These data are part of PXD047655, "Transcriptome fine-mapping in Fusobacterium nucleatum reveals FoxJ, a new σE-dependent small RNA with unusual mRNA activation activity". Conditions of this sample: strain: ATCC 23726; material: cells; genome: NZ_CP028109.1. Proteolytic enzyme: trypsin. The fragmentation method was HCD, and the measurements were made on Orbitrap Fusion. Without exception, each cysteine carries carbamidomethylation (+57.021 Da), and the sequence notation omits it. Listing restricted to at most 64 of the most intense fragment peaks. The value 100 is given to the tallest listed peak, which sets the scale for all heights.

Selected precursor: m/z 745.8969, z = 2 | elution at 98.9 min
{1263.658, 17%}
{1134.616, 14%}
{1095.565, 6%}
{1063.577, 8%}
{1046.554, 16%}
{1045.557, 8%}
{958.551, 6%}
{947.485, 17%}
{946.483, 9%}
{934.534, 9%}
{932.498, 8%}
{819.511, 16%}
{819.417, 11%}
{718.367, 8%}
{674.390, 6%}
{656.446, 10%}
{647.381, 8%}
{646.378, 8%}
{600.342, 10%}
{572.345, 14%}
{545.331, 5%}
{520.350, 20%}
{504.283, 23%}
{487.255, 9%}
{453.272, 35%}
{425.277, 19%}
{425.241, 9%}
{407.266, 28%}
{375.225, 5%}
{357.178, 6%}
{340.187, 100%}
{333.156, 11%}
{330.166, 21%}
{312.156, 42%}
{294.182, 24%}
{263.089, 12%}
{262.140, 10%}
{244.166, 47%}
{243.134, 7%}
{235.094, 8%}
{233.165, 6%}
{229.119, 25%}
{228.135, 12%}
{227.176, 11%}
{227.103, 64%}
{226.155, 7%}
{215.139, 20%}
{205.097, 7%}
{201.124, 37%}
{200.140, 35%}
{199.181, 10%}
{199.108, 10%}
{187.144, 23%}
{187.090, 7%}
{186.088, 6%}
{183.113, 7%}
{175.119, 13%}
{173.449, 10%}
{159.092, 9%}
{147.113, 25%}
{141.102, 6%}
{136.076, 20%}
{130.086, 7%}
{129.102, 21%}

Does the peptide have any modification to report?
The answer is no.

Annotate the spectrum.
y1+ 175.119, y6+ 656.446, y7+ 819.511, y8+ 934.534, y9+ 1063.577, y10+ 1134.616, y11+ 1263.658, b2+ 228.135, b3+ 357.178, y9-NH3+ 1046.554, a2+ 200.140, Imm-Y 136.076

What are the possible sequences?
NIEAEDYGVIVIR, 99%
Looks chimeric with: DLTIVANDTGLIDK/2 at m/z 744.40, with y1+ 147.113, b2+ 229.119, y2+ 262.140, b3+ 330.166, y3+ 375.225, y5+ 545.331, y6+ 646.378, y9+ 946.483, y10+ 1045.557